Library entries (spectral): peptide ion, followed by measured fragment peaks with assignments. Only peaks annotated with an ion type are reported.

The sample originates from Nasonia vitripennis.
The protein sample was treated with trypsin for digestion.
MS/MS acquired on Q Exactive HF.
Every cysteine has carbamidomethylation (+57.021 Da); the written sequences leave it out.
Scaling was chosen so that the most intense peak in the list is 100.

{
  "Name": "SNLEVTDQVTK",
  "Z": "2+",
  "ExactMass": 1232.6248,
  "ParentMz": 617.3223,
  "peakList": [[86.097, 31, "imm L/I"], [102.055, 7, "imm E"], [129.102, 53, "y1-H2O"], [130.086, 8, "y1-NH3"], [147.113, 21, "y1"], [173.128, 17, "internal-VT-CO"], [174.087, 6, "a2"], [185.056, 11, "b2-NH3"], [201.123, 14, "internal-VT"], [202.082, 100, "b2"], [215.139, 9, "internal-LE-CO"], [228.135, 7, "internal-NL"], [243.133, 17, "internal-LE"], [248.159, 12, "y2"], [298.140, 7, "b3-NH3"], [315.165, 25, "b3"], [343.160, 7, "internal-DQV"], [427.183, 13, "b4-NH3"], [444.208, 16, "b4"], [475.291, 8, "y4"], [590.316, 10, "y5"], [691.361, 44, "y6"], [790.430, 59, "y7"], [901.461, 8, "y8-H2O"], [919.473, 44, "y8"], [1032.553, 21, "y9"]]
}
Confidence in the match: 0.99